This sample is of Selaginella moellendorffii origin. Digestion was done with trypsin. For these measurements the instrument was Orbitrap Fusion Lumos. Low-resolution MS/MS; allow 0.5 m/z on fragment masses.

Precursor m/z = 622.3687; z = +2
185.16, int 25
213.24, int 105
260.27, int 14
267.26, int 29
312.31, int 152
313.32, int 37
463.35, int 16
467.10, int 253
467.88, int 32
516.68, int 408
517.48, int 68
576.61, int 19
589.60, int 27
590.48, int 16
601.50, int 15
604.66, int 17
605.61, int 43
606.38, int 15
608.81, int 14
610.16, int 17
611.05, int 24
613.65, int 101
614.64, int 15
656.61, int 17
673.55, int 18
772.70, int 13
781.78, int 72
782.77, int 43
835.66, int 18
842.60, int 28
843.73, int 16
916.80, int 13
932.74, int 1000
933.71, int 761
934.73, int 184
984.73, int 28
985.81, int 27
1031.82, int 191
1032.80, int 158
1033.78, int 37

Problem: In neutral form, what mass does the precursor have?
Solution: From (m/z − 1.00728) × 2 we get 1242.723 Da.

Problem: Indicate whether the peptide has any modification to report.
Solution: No.

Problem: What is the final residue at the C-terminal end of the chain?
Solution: Residue: lysine (K).

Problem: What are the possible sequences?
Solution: LVVPFVDVDIK
Probability correct: 99%
Other contenders: nothing close

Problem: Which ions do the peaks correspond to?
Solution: 185.16 (a2), 213.24 (b2), 312.31 (b3), 467.10 (y8++), 516.68 (y9++), 589.60 (y5), 613.65 (precursor-H2O++), 932.74 (y8), 933.71 (y8 iso1), 984.73 (b9), 1031.82 (y9), 1032.80 (y9 iso1)

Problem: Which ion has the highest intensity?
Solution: Assignment for m/z 932.74: y8, i.e. the last 8 residues (PFVDVDIK), charge 1+.

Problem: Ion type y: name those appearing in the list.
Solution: y5, y8 and y9.

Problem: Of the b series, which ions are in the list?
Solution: b2, b3 and b9.